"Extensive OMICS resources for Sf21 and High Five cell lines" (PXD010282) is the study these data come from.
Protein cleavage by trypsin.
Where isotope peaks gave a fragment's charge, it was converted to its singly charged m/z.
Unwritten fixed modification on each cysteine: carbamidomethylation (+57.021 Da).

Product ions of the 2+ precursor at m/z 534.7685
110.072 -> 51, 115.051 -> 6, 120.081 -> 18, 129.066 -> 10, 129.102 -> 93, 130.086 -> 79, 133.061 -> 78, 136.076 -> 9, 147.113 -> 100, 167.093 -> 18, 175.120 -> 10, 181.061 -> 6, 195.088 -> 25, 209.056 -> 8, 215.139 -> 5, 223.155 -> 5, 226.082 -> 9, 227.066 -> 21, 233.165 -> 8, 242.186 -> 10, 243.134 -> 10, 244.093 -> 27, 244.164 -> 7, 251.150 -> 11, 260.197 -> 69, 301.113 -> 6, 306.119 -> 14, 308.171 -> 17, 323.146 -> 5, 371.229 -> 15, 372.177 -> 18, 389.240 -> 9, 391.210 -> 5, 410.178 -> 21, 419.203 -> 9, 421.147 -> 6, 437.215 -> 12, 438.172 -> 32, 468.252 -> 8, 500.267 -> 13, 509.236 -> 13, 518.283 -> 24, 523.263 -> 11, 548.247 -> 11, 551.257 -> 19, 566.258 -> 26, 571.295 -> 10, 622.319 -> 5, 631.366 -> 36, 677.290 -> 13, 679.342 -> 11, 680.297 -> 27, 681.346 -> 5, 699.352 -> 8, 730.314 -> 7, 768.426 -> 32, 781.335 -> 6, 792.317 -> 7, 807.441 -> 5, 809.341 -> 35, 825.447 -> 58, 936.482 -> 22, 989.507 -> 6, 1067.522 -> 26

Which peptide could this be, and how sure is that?
DQGHLEELK
Chance of being right: 99%

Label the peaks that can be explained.
110.072 = imm(H), 129.102 = y1-H2O, 130.086 = y1-NH3, 147.113 = y1, 167.093 = int. GH-CO, 195.088 = int. GH, 215.139 = int. LE-CO, 223.155 = int. HL-CO, 226.082 = b2-H2O, 227.066 = b2-NH3, 242.186 = y2-H2O, 243.134 = int. LE, 244.093 = b2, 251.150 = int. HL, 260.197 = y2, 301.113 = b3, 308.171 = int. GHL, 323.146 = int. QGH, 371.229 = y3-H2O, 372.177 = int. LEE, 389.240 = y3, 410.178 = a4, 421.147 = b4-NH3, 437.215 = int. GHLE, 438.172 = b4, 468.252 = y8-H2O²⁺, 500.267 = y4-H2O, 509.236 = int. HLEE, 518.283 = y4, 523.263 = a5, 551.257 = b5, 631.366 = y5, 680.297 = b6, 768.426 = y6, 792.317 = b7-NH3, 807.441 = y7-H2O, 809.341 = b7, 825.447 = y7, 936.482 = y8-NH3